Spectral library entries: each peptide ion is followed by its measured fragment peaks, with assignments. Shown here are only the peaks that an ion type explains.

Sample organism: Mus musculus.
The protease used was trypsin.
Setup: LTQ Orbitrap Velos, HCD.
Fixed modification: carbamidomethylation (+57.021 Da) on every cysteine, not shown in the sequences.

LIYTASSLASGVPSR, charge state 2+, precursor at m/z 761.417
[199.180,999] a2
[849.462,857] b8
[175.119,762] y1
[136.075,738] imm. Y
[359.205,615] y3
[673.362,606] y7
[227.174,529] b2
[602.325,481] y6
[342.177,447] y3-NH3
[1132.610,294] y12
[1295.651,289] y13
[515.285,267] y5
[158.091,176] y1-NH3
Assignment confidence: very high, 99%

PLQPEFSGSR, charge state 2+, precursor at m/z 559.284
[183.149,999] a2
[779.367,941] y7
[211.144,576] b2
[101.071,511] imm. Q
[86.097,471] imm. L/I
[175.118,430] y1
[553.271,258] y5
[445.210,233] y8-H2O²⁺
[84.044,228] imm. E-H2O
[339.206,188] b3
[120.081,175] imm. F
[406.206,163] y4
[227.103,120] PE internal
[158.093,114] y1-NH3
[907.412,113] y8
[102.055,99] imm. E
[682.313,95] y6
[890.399,84] y8-NH3
[374.172,82] PEF internal
[319.172,76] y3
[112.088,76] imm. R-NH3
[242.152,68] LQ internal
[762.340,67] y7-NH3
[199.108,63] PE-CO internal
[209.092,59] PE-H2O internal
[245.127,53] y2-NH3
Assignment confidence: very high, 99%